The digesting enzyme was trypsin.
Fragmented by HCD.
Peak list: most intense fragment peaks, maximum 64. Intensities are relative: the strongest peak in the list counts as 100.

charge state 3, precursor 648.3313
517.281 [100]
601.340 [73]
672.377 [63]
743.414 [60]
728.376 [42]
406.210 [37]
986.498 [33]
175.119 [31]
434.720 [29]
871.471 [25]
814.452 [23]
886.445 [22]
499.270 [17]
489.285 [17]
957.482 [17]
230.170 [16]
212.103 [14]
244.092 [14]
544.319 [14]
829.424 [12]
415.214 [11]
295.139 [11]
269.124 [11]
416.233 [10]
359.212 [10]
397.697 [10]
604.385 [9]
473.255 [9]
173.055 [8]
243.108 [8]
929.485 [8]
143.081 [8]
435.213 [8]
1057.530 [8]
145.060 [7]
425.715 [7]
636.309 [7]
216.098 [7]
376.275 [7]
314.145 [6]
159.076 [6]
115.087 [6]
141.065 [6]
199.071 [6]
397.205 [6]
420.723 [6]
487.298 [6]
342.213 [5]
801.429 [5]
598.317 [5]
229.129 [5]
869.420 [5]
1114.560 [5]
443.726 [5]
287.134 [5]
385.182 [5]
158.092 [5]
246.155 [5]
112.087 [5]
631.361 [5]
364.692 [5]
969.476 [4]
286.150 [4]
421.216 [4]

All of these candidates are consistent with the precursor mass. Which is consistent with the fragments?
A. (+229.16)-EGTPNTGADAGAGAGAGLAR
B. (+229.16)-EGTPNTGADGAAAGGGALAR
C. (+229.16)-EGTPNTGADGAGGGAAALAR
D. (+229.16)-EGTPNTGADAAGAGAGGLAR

Best fit: B
Matched ions (b and y): 17 for A, 19 for B, 15 for C and 16 for D.

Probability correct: 99%
Peak annotations:
  175.119 y1
  246.155 y2
  487.298 y5
  544.319 y6
  601.340 y7
  672.377 y8
  743.414 y9
  814.452 y10
  871.471 y11
  986.498 y12
  1057.530 y13
  1114.560 y14
  359.212 b1
  416.233 b2
  517.281 b3
  728.376 b5
  829.424 b6
  886.445 b7
  957.482 b8
  158.092 y1-17
  229.129 y2-17
  342.213 y3-17
  969.476 y12-17
  499.270 b3-18
  869.420 b7-17
  489.285 a3
  801.429 a6
  929.485 a8
  115.087 internal AA-28
  141.065 internal GT-18
  143.081 internal AA
  145.060 internal DG-28
  159.076 internal GT
  173.055 internal DG
  212.103 internal PN
  216.098 internal NT
  243.108 internal AGGG
  244.092 internal GAD
  112.087 Imm-R-17
  230.170 whole tag